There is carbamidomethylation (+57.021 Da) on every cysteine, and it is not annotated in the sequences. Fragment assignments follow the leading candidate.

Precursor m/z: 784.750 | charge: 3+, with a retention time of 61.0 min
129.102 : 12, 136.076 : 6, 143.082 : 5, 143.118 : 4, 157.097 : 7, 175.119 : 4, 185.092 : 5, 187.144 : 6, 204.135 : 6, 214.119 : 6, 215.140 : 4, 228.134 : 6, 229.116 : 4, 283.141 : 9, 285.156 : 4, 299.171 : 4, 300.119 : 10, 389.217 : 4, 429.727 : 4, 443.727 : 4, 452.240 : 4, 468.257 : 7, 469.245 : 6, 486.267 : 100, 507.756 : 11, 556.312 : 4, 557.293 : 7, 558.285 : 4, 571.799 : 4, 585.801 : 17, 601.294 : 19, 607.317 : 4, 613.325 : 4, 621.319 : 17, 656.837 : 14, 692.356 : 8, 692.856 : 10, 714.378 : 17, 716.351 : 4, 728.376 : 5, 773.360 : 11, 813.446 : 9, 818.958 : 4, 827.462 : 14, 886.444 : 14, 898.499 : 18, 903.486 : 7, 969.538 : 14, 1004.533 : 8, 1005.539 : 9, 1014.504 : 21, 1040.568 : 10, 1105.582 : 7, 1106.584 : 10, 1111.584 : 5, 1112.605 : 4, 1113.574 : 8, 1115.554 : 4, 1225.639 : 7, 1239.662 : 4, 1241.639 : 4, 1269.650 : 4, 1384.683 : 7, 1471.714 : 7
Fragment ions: 204.14 y2, 389.22 y4, 486.27 y5, 601.29 y6, 714.38 y7, 827.46 y8, 898.50 y9, 969.54 y10, 1040.57 y11, 1239.66 y14, 818.96 y18²⁺, 556.31 b6, 773.36 b8, 886.44 b9, 443.73 b9²⁺, 1014.50 b10, 507.76 b10²⁺, 1113.57 b11, 557.29 b11²⁺, 585.80 b12²⁺, 1241.64 b13, 621.32 b13²⁺, 656.84 b14²⁺, 692.36 b15²⁺, 129.10 y1-H2O, 469.25 y5-NH3, 143.08 int AA, 157.10 int VG, 214.12 int AAA, 228.13 int QV, 229.12 int LD, 283.14 int PGQ, 285.16 int QVG, 299.17 int GLQ, 692.86 b15²⁺ 13C
Interpretation: KGIGEACGLQVGAAAAAILDPGQGK
Assignment confidence: 99%
Also possible: none found
PTMs: only the fixed ones
Chemical formula: C100H170N30O33S
Matched intensity: 72%
Cleavages seen: 17 of 24
Neutral mass: 2351.228 Da
Stretches of unproven order: K1-A6, G22-Q23, G24-K25

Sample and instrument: Experimental condition: organism: Metallosphaera javensis; material: whole cells; treatment: none (host monoculture). Proteins were cut into peptides with trypsin. MS instrument: Orbitrap Exploris 480 | fragmentation: HCD.